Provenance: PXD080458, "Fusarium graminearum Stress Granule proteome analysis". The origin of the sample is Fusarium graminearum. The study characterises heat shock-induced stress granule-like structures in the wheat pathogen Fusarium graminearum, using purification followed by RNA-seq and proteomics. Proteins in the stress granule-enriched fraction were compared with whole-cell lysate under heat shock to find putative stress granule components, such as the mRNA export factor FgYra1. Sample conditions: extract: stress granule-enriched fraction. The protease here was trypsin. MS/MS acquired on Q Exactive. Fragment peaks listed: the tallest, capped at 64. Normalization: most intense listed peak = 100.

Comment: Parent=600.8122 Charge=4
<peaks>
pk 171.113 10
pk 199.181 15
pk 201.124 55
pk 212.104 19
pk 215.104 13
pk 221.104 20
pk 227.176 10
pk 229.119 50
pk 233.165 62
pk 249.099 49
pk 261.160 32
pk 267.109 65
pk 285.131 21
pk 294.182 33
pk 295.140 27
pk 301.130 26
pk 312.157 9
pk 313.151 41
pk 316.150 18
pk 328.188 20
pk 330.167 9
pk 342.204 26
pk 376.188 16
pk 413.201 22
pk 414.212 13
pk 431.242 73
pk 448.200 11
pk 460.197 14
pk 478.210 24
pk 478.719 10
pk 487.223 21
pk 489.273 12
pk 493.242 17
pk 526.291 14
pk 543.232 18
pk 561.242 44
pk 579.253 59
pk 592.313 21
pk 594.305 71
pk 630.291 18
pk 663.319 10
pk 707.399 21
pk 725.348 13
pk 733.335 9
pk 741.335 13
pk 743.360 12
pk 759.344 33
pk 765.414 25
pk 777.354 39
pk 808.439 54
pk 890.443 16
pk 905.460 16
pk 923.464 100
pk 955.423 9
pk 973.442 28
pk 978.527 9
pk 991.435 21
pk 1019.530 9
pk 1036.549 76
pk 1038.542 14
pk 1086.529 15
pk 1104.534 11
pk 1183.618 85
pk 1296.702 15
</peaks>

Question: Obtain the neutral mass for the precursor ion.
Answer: 2399.220 Da, found by subtracting 1.00728 from the m/z and multiplying the difference by 4.

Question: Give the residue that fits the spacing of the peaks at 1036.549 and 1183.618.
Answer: gap=147.069; residue=phenylalanine (F); residue mass=147.068

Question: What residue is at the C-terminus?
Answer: It is lysine (K).

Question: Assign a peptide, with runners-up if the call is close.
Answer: EHPNTPTVDLIFLDTLYHFK (prob. 99%)

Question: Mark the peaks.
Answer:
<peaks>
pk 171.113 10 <?>
pk 199.181 15 <int(LI-CO)>
pk 201.124 55 <int(TV)>
pk 212.104 19 <int(PN)>
pk 215.104 13 <int(VD)>
pk 221.104 20 <?>
pk 227.176 10 <int(LI)>
pk 229.119 50 <int(DL)>
pk 233.165 62 <int(IF-CO)>
pk 249.099 49 <b(2)-H2O>
pk 261.160 32 <int(IF)>
pk 267.109 65 <b(2)>
pk 285.131 21 <?>
pk 294.182 33 <y(2)>
pk 295.140 27 <int(PNT-H2O)>
pk 301.130 26 <int(YH)>
pk 312.157 9 <int(LDT-H2O)>
pk 313.151 41 <int(PNT)>
pk 316.150 18 <int(TVD)>
pk 328.188 20 <int(VDL)>
pk 330.167 9 <int(LDT)>
pk 342.204 26 <int(DLI)>
pk 376.188 16 <int(FLD)>
pk 413.201 22 <?>
pk 414.212 13 <y(3)-NH3>
pk 431.242 73 <y(3)>
pk 448.200 11 <int(YHF)>
pk 460.197 14 <b(4)-H2O>
pk 478.210 24 <b(4)>
pk 478.719 10 <?>
pk 487.223 21 <b(9)-H2O²⁺>
pk 489.273 12 <int(DLIF)>
pk 493.242 17 <?>
pk 526.291 14 <int(PTVDL)>
pk 543.232 18 <?>
pk 561.242 44 <b(5)-H2O>
pk 579.253 59 <b(5)>
pk 592.313 21 <y(9)²⁺>
pk 594.305 71 <y(4)>
pk 630.291 18 <?>
pk 663.319 10 <?>
pk 707.399 21 <?>
pk 725.348 13 <?>
pk 733.335 9 <?>
pk 741.335 13 <?>
pk 743.360 12 <?>
pk 759.344 33 <b(7)-H2O>
pk 765.414 25 <?>
pk 777.354 39 <b(7)>
pk 808.439 54 <y(6)>
pk 890.443 16 <?>
pk 905.460 16 <y(7)-H2O>
pk 923.464 100 <y(7)>
pk 955.423 9 <?>
pk 973.442 28 <b(9)-H2O>
pk 978.527 9 <?>
pk 991.435 21 <?>
pk 1019.530 9 <y(8)-NH3>
pk 1036.549 76 <y(8)>
pk 1038.542 14 <?>
pk 1086.529 15 <b(10)-H2O>
pk 1104.534 11 <b(10)>
pk 1183.618 85 <y(9)>
pk 1296.702 15 <y(10)>
</peaks>

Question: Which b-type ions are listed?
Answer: b2, b4, b5, b7 and b10.

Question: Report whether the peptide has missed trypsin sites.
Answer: No missed cleavages.

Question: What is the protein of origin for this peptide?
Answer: 3'-phosphoadenylylsulfate reductase (FUG_LOCUS605, A0A4E9E4Z9, Gibberella zeae), residues 101 to 120.

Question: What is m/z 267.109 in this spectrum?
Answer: mz=267.109; ion=b(2); description=the first 2 residues (EH), charge 1+